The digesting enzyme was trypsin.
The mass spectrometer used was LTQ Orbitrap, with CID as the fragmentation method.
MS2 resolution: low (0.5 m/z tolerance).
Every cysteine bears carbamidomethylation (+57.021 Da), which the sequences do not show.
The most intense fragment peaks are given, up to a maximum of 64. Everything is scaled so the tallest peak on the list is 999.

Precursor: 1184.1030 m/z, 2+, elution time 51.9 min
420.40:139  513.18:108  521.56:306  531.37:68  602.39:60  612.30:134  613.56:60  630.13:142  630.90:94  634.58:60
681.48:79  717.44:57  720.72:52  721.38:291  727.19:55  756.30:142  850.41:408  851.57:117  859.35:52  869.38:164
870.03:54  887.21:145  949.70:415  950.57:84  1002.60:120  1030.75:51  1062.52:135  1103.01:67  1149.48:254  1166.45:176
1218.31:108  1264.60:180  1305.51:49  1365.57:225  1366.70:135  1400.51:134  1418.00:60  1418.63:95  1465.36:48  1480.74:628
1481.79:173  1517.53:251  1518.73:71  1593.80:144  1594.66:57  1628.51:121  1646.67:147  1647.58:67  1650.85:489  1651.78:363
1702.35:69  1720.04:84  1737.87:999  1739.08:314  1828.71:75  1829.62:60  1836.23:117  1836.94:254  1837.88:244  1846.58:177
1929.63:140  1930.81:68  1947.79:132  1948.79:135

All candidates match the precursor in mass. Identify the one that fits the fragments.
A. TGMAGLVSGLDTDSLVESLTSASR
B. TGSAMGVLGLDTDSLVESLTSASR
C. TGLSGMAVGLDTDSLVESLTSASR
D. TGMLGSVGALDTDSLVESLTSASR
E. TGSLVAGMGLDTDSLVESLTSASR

The answer is TGMAGLVSGLDTDSLVESLTSASR, option A.

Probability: 0.90
Marked peaks: 420.40 y4; 513.18 b6-H2O; 521.56 y5; 531.37 b6; 602.39 a7; 612.30 b7-H2O; 630.13 b7; 634.58 y6; 717.44 b8; 721.38 y7; 756.30 b9-H2O; 850.41 y8; 851.57 y8+i; 859.35 a10; 869.38 b10-H2O or y17²⁺; 887.21 b10; 949.70 y9; 950.57 y9+i; 1002.60 b11; 1030.75 y21-H2O²⁺; 1062.52 y10; 1149.48 y11; 1218.31 b13; 1264.60 y12; 1305.51 b14; 1365.57 y13; 1366.70 y13+i; 1400.51 b15-H2O; 1418.63 b15; 1480.74 y14; 1481.79 y14+i; 1517.53 b16; 1593.80 y15; 1594.66 y15+i; 1646.67 b17; 1647.58 b17+i; 1650.85 y16; 1651.78 y16+i; 1737.87 y17; 1828.71 b19-H2O; 1829.62 b19-H2O+i; 1836.94 y18; 1837.88 y18+i; 1947.79 b20; 1948.79 b20+i